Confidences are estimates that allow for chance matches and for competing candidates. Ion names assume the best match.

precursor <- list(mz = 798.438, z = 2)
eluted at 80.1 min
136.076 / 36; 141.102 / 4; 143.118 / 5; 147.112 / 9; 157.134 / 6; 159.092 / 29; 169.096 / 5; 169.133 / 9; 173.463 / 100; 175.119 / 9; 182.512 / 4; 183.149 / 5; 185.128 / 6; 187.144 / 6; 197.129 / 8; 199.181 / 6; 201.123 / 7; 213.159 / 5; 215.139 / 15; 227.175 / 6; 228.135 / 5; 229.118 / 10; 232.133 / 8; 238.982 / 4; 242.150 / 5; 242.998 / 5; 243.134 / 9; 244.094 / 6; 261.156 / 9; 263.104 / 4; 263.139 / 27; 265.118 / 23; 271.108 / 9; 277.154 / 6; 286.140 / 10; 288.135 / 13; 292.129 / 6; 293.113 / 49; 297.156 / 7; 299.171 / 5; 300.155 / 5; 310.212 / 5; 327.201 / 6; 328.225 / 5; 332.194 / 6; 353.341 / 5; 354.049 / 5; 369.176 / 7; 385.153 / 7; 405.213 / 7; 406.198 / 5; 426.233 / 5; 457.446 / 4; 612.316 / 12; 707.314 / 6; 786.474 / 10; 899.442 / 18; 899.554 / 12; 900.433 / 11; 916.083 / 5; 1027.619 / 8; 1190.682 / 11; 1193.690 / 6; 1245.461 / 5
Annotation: y1 +K = 147.112; y2 +N = 261.156; y3 +A = 332.194; y7 = 786.474; y8 +L = 899.554; y9 +Q = 1027.619; y10 +Y = 1190.682; b2 +YE = 293.113; b3 +I = 406.198; a2 = 265.118; internal LAN = 299.171; internal DLA = 300.155; internal IYQ = 405.213; immonium Y = 136.076
Assignment: YEIYQLIIDLANK
Posterior probability: 99%
Lower-ranked matches: nothing close
Modifications: none
Calculated monoisotopic mass: 1594.8607 Da
Share of listed intensity explained: 29%
Bonds covered: 8 of 12
Residues the ladder does not order: Y1-E2, I7-L10

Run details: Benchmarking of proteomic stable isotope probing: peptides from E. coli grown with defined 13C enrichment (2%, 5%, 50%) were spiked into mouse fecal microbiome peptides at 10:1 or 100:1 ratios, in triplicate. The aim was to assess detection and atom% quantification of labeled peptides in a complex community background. Sample conditions: organism: mouse gut microbiome with Escherichia coli spike-in; material: feces peptides spiked with E. coli peptides; treatment: 13C-labeled E. coli peptide spike-in; dose: 2 atom% 13C. Enzyme: trypsin. MS/MS on Orbitrap Fusion, fragmentation by HCD.